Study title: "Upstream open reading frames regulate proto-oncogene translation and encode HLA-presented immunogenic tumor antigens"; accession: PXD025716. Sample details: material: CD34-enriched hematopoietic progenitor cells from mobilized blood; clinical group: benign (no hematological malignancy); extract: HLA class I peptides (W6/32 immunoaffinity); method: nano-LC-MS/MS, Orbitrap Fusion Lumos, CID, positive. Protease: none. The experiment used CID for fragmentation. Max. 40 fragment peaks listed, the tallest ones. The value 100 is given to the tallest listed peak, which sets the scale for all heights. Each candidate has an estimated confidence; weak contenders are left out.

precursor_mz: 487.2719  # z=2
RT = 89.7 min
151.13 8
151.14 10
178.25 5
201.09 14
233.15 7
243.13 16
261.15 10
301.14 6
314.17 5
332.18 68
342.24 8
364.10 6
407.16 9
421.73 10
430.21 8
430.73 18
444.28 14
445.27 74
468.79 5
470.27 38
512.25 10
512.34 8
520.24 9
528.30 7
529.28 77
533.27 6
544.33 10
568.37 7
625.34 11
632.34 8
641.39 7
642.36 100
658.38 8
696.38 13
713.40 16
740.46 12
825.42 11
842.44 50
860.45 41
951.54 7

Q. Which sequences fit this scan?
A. AIMNVLAEL [near certain, 99%]

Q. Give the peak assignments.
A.
201.09	int AE
243.13	y2-H2O
261.15	y2
314.17	y3-H2O
332.18	y3
430.21	b4
445.27	y4
512.25	b5-NH3
529.28	b5
544.33	y5
625.34	b6-NH3
642.36	b6
658.38	y6
696.38	b7-NH3
713.40	b7
825.42	b8-NH3
842.44	b8

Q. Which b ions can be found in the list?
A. b4, b5, b6, b7 and b8.